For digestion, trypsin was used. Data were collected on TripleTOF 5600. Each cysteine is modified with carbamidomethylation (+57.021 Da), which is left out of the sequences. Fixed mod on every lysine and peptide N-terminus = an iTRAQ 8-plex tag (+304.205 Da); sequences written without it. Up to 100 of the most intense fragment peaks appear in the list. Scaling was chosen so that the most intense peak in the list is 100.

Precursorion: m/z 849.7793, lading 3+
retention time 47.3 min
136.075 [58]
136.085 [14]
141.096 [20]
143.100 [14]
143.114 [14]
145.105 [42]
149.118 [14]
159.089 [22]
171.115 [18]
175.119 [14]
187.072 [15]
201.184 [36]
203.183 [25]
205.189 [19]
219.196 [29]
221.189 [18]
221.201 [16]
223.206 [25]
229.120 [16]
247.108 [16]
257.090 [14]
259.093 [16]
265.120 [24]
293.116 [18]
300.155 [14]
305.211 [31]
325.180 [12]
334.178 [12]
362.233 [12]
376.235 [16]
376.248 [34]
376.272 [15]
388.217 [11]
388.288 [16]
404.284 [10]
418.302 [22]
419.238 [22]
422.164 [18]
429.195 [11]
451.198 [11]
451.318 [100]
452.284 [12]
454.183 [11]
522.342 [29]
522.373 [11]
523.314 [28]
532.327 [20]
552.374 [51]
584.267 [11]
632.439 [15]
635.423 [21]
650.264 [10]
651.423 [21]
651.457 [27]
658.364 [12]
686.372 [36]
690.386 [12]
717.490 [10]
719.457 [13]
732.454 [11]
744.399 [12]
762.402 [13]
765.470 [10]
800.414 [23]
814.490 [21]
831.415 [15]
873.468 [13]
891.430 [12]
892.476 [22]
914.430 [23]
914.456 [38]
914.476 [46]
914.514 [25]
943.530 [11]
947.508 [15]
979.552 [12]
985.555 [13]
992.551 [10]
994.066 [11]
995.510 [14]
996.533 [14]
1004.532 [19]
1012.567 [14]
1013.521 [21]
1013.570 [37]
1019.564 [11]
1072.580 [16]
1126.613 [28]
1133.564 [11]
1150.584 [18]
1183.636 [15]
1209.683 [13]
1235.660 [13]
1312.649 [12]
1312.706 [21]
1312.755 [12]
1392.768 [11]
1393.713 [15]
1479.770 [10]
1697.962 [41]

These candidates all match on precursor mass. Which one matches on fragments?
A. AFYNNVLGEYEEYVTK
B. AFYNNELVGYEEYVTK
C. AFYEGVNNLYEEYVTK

Answer A: AFYNNVLGEYEEYVTK.

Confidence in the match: secure
Fragment ions:
  136.075 immonium Y
  300.155 LGE internal
  305.211 tag ion
  376.248 b1
  451.318 y1
  523.314 b2
  552.374 y2
  651.423 y3
  686.372 b3
  800.414 b4
  814.490 y4
  914.476 b5
  943.530 y5
  995.510 b6-H2O
  1013.521 b6
  1072.580 y6
  1126.613 b7
  1183.636 b8
  1235.660 y7
  1312.706 b9